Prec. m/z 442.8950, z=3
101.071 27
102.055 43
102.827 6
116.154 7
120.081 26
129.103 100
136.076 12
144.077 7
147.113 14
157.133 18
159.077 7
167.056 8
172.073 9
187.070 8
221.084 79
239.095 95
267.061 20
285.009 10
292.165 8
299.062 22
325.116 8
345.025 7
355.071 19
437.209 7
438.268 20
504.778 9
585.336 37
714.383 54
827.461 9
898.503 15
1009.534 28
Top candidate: NGEQAIEFYKK, firm
Mods: none; Elemental formula: C60H91N15O19; From protein: Putative glyoxalase/bleomycin resistance protein/dioxygenase (NVIE_025150, A0A060HJQ9); Location: 25-35
Marked peaks: y1 147.113 | y3 438.268 | y4 585.336 | y5 714.383 | y6 827.461 | y7 898.503 | b2 172.073 | y1-H2O 129.103 | y8-NH3 1009.534 | y8-H2O++ 504.778 | a2 144.077 | imm. Q 101.071 | imm. E 102.055 | imm. F 120.081 | imm. Y 136.076

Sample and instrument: Sample source (organism): Nitrososphaera viennensis EN76. Recorded for this sample: strain: EN76; material: cells; treatment: copper limitation (TETA chelator); time: 13 days; extract: TRIzol protein extract. The protein sample was treated with trypsin for digestion. Source instrument: Q Exactive Plus. These are deconvoluted peaks, so an ion of higher charge, the precursor included, can appear at its 1+ m/z.